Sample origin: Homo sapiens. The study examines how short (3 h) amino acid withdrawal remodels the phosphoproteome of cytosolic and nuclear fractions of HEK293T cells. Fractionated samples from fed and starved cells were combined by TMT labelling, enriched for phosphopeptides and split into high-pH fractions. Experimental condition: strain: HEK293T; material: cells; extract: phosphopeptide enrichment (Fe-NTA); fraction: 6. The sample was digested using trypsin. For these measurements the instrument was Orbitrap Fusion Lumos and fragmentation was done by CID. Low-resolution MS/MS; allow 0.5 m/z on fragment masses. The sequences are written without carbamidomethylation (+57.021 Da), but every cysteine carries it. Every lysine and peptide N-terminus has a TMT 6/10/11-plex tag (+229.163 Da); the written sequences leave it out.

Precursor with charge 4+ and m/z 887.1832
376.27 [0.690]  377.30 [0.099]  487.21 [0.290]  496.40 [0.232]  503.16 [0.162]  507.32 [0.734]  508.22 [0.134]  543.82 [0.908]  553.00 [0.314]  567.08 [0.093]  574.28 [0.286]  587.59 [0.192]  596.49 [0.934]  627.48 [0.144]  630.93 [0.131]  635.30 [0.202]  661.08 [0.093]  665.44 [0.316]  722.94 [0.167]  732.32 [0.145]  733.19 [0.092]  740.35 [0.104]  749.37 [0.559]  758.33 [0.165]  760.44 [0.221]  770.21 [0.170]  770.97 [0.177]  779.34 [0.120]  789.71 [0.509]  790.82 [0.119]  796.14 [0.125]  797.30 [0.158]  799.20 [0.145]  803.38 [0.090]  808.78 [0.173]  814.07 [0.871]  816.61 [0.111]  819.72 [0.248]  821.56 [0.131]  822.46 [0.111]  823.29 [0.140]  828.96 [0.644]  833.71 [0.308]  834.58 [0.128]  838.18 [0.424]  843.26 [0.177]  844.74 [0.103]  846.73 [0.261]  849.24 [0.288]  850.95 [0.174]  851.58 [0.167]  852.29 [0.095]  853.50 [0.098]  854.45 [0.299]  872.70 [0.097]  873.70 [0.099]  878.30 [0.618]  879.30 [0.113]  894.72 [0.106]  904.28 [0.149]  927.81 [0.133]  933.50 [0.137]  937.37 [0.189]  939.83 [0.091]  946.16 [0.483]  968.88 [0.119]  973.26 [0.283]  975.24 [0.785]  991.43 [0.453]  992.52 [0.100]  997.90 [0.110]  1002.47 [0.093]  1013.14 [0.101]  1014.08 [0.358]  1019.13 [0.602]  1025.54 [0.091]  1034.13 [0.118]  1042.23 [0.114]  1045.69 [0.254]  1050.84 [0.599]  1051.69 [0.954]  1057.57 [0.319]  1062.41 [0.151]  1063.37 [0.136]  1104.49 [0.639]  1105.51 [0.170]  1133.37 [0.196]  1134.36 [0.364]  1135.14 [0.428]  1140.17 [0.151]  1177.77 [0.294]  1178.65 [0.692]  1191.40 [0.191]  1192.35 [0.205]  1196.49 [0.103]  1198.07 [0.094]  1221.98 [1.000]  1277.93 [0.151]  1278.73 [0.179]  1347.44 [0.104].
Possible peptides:
#1 SADASQDSLSSS(+79.97)PLPLEMSSIAALENQMK [0.50]
#2 SADASQDS(+79.97)LSSSPLPLEMSSIAALENQMK [0.25]
#3 SADAS(+79.97)QDSLSSSPLPLEMSSIAALENQMK [0.10]
#4 SADASQDSLSS(+79.97)SPLPLEMSSIAALENQMK [0.10]
The site of the modification is ambiguous.
Protein match: Sal-like protein 1 (SALL1, Q9NSC2); Protein's organism: Homo sapiens; Neutral mass: 3544.704 Da
Ions assigned (best match): y1 at 376.27, y2 at 507.32, y3 at 635.30, y4 at 749.37, y5 at 878.30, y7 at 1062.41, y15 2+ at 946.16, y16 2+ at 1002.47, y17 2+ at 1050.84, y18 2+ at 1134.36, y20 2+ at 1221.98, b3 at 503.16, b4 at 574.28, b9 at 1104.49, b16 2+ at 933.50, b17 2+ at 997.90, y4-NH3 at 732.32, b14-H3PO4 2+ at 779.34, y6 2+ or b8 2+ at 496.40, b8 or y6 at 991.43, y1 isotope at 377.30, y2 isotope at 508.22, y5 isotope at 879.30, b9 isotope at 1105.51